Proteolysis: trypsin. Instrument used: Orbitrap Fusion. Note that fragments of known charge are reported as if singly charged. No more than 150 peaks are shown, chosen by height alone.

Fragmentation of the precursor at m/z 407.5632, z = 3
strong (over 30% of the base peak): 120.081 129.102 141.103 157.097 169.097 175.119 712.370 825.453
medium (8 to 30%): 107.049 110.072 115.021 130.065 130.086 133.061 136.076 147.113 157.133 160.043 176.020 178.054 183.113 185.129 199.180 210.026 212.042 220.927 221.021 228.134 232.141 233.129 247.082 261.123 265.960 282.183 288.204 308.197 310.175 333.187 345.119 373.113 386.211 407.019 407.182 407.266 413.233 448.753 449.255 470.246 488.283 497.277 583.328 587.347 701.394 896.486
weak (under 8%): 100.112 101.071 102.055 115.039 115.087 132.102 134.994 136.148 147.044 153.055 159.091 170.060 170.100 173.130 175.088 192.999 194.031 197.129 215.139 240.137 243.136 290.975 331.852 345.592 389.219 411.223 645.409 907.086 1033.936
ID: VGAPAIELHTGR 99%
Chemical formula: C53H89N17O16; Calculated mass: 1219.6673 Da; Error: +0.4 ppm; Matched intensity: 35%; Bond coverage: 10 of 11; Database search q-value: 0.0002
Marked peaks:
102.055	imm E
110.072	imm H
129.102	a2
157.097	b2
175.119	y1
228.134	b3
232.141	y2
240.137	internal APA
282.183	internal PAI
331.852	y9³⁺
333.187	y3
411.223	internal PAIE
413.233	y7²⁺
448.753	y8²⁺
449.255	y8²⁺+i
470.246	y4
497.277	y9²⁺
583.328	y5
712.370	y6
825.453	y7
896.486	y8